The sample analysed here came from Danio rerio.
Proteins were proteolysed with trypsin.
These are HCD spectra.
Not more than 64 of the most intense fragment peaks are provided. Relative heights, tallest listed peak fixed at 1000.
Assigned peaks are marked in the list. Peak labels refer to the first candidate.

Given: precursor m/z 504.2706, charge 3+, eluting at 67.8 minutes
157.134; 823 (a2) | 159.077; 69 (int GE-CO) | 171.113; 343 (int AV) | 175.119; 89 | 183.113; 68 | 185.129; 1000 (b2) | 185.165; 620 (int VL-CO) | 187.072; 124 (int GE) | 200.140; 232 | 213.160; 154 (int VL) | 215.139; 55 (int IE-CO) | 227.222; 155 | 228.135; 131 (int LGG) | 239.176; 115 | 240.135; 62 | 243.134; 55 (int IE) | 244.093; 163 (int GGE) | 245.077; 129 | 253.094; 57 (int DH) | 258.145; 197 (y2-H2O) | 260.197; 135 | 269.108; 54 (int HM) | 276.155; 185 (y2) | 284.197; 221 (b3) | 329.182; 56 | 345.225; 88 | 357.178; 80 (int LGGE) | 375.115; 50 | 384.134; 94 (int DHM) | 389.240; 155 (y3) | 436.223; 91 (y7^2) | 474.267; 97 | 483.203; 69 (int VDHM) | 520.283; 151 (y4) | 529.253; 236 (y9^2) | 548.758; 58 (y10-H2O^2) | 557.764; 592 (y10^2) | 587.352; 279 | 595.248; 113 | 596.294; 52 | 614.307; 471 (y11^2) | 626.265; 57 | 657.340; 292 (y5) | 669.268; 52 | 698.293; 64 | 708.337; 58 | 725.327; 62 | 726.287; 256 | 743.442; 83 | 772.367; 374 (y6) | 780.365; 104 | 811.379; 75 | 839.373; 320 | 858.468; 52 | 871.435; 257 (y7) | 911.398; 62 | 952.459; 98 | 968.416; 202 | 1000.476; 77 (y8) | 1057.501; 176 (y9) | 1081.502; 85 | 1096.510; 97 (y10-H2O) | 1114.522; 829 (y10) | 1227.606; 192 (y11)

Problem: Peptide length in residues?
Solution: Number of residues: 14.

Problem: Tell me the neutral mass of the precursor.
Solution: Take the m/z, subtract 1.00728, multiply what remains by 3, and you get 1509.790 Da.

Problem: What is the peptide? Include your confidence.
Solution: IAVLGGEVDHMIEK, high